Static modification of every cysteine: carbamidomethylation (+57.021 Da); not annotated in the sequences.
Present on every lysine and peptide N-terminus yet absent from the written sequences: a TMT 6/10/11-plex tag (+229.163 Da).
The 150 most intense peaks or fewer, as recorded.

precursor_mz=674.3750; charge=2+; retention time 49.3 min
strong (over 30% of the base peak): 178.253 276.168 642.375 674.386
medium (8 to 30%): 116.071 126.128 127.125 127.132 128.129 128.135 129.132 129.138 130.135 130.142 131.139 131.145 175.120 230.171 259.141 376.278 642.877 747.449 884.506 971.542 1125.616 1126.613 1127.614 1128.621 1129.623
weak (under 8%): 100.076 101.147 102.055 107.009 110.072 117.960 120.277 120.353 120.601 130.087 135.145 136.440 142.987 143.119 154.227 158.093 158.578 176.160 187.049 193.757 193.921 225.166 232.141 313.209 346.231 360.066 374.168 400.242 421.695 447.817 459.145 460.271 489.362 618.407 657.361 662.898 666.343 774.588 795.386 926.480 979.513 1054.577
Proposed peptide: M(ox)SHEELK (confidence 0.90)
Chemical formula: C52[13C]8H100N12[15N]2O18S
Calculated monoisotopic mass: 1346.7270 Da
Error: +6.3 ppm
Explained intensity: 45%
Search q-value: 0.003
Organism: Desulfitobacterium hafniense
Order not shown by the fragments: none
Interpreted peaks:
mz,ion
102.055,immonium E
110.072,immonium H
126.128,tag reporter
127.125,tag reporter
127.132,tag reporter
128.129,tag reporter
128.135,tag reporter
129.132,tag reporter
129.138,tag reporter
130.135,tag reporter
130.142,tag reporter
131.139,tag reporter
131.145,tag reporter
230.171,cleaved tag
376.278,y1
400.242,b2-CH4SO
489.362,y2
618.407,y3
642.375,precursor-CH4SO++
642.877,precursor-CH4SO++ isotope
666.343,b4-CH4SO
747.449,y4
795.386,b5-CH4SO
884.506,y5
971.542,y6

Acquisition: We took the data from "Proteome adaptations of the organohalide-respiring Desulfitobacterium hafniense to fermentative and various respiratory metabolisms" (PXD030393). The analysed material came from Desulfitobacterium hafniense DCB-2. Conditions of this sample: strain: DCB-2; material: cells; extract: OFF-Gel peptide fraction; fraction: 05. Protein digestion was performed with trypsin. Instrument used: Orbitrap Fusion Lumos. Fragmentation used: HCD.